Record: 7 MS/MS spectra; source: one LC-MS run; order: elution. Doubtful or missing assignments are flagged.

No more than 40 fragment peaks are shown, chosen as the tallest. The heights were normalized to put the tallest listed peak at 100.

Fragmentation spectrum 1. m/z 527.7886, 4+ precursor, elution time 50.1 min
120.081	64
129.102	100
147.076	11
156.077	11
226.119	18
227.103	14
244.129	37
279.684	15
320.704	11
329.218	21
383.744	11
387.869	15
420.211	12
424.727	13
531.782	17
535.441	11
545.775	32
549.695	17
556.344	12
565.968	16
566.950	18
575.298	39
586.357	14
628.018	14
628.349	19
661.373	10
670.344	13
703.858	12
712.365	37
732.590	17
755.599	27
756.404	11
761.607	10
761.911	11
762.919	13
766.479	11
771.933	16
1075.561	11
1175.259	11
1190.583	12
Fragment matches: {"immonium F": 120.081, "y4": 420.211, "b5": 586.357, "y13-NH3²⁺": 703.858, "y13²⁺": 712.365, "y14²⁺": 761.911, "b14-NH3²⁺": 762.919}
Peptide: KTKDIVN[Deamidated]GLRSVQTFADKS
Posterior probability: 0.50
Measured neutral mass: 2107.125 Da

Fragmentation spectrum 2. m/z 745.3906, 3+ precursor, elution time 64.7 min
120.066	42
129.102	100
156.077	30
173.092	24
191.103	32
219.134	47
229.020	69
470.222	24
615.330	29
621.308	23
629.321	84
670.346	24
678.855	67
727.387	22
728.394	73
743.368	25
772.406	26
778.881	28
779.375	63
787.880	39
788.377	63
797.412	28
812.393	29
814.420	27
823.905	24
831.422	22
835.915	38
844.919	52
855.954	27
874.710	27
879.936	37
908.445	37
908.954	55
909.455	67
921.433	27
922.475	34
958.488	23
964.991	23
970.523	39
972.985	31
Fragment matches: {"y1": 120.066, "y2-H2O": 173.092, "y2": 191.103, "b12²⁺": 629.321, "b13-NH3²⁺": 670.346, "b13²⁺": 678.855, "b14²⁺": 728.394, "y8": 779.375, "b17-H2O²⁺": 855.954, "b18²⁺": 922.475, "b9": 970.523, "b19²⁺": 972.985}
Peptide: KTKEQANAVSEAVVSSVN[Deamidated]TVAT
Posterior probability: 0.80
Measured neutral mass: 2233.150 Da

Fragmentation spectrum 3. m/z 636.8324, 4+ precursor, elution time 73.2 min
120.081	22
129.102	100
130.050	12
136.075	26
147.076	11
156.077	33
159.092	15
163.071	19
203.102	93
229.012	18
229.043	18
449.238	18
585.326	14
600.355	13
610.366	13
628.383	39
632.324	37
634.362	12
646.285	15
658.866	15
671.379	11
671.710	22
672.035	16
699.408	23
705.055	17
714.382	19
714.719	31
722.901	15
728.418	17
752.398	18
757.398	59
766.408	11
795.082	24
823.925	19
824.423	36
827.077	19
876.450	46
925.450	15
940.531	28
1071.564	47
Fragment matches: {"immonium F": 120.081, "immonium W": 159.092, "y9²⁺": 449.238, "b9²⁺": 585.326, "y6": 632.324, "b10²⁺": 658.866, "b5-H2O": 699.408, "b11-NH3²⁺": 714.382, "b11²⁺": 722.901, "b12-H2O²⁺": 757.398, "b12²⁺": 766.408, "b13²⁺": 823.925, "b13²⁺+i": 824.423}
Peptide: KVWFRIPNQFQSDPPAPSDKSV with an M+1 precursor
Posterior probability: 0.90
Formula: C117H175N31O33; Monoisotopic mass: 2542.2969 Da; Backbone bonds with an ion: 6 of 21; Taxon: Homo sapiens; Measured neutral mass: 2543.300 Da (M+1 peak); Residues whose order the peaks leave open: K1-Q9, P14-A16, P17-V22

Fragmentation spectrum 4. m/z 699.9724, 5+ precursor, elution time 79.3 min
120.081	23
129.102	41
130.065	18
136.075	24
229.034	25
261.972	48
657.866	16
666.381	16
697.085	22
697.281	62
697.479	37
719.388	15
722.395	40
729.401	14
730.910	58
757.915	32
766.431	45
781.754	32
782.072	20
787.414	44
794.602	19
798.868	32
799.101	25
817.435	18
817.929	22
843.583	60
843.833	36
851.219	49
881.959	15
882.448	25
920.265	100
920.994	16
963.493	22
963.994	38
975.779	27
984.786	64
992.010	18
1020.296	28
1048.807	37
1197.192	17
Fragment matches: none made
Peptide: no confident match
Measured neutral mass: 3494.826 Da

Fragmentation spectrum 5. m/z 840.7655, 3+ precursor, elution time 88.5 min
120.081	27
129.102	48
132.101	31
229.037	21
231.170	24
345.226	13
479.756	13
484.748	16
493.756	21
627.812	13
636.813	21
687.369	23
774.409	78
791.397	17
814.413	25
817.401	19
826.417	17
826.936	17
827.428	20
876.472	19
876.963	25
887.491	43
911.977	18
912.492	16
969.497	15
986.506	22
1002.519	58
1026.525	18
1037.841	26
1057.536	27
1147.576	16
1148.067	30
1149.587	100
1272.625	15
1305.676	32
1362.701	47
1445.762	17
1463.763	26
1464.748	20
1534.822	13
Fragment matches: {"immonium F": 120.081, "y3": 345.226, "b10-H2O²⁺": 484.748, "b10²⁺": 493.756, "b14-H2O²⁺": 627.812, "b14²⁺": 636.813, "y6": 687.369, "y7": 774.409, "b8": 814.413, "b17²⁺": 817.401, "y8": 887.491, "b10": 986.506, "y9": 1002.519, "b11": 1057.536, "y10": 1149.587, "b14": 1272.625, "y12": 1305.676, "y13": 1362.701}
Peptide: [Carbamyl]-KRGTGGVDTAATGGVFDISNLDRLG
Posterior probability: 0.35
Runners-up: K[Carbamyl]RGTGGVDTAATGGVFDISNLDRLG (0.15)
The site of the modification is ambiguous.
Measured neutral mass: 2519.275 Da

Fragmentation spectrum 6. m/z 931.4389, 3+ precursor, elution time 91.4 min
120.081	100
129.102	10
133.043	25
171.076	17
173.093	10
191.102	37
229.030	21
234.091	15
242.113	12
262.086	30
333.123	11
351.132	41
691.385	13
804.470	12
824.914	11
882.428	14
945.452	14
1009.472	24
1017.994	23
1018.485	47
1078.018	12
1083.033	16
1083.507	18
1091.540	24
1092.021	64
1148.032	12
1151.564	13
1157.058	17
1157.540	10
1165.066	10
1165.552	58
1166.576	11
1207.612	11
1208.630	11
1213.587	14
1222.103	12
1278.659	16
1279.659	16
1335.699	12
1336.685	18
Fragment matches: {"immonium F": 120.081, "immonium C(cam)": 133.043, "y2-H2O": 173.093, "y2": 191.102, "C[Carbamidomethyl]T-CO internal": 234.091, "C[Carbamidomethyl]T internal": 262.086, "y3-H2O": 333.123, "y3": 351.132, "b7": 691.385, "b8": 804.470, "b17²⁺": 824.914, "b20-NH3²⁺": 945.452, "b21-NH3²⁺": 1009.472, "b21²⁺": 1017.994, "b22-NH3²⁺": 1083.033, "b22²⁺": 1091.540, "b23²⁺": 1165.066, "b12": 1208.630, "b13": 1279.659, "b14": 1336.685}
Peptide: KHTGPGILSMAN[Deamidated]AGPNTNGSQFFIC[Carbamidomethyl]TA
Posterior probability: 0.70
Runners-up: KHTGPGILSMANAGPN[Deamidated]TNGSQFFIC[Carbamidomethyl]TA (0.10); KHTGPGILSMANAGPNTN[Deamidated]GSQFFIC[Carbamidomethyl]TA (0.05)
The site of the modification is ambiguous.
Taxon: Homo sapiens; Measured neutral mass: 2791.295 Da

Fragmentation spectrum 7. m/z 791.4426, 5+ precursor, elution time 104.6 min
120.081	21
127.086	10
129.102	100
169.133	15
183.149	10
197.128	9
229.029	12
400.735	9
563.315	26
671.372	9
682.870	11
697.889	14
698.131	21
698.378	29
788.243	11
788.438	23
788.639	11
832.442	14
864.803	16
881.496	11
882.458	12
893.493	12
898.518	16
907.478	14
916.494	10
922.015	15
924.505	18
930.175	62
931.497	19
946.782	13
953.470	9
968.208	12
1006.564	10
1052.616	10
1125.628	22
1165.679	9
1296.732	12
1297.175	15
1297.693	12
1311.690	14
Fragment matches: none made
Peptide: none found
Measured neutral mass: 3952.177 Da

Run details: Sample species: Homo sapiens. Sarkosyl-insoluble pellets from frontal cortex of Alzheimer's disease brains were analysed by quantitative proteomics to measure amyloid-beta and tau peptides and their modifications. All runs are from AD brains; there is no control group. Sample details: material: frontal cortex; clinical group: Alzheimer's disease. Enzyme used for proteolysis: Lys-N. Which instrument and fragmentation? Orbitrap Eclipse and HCD.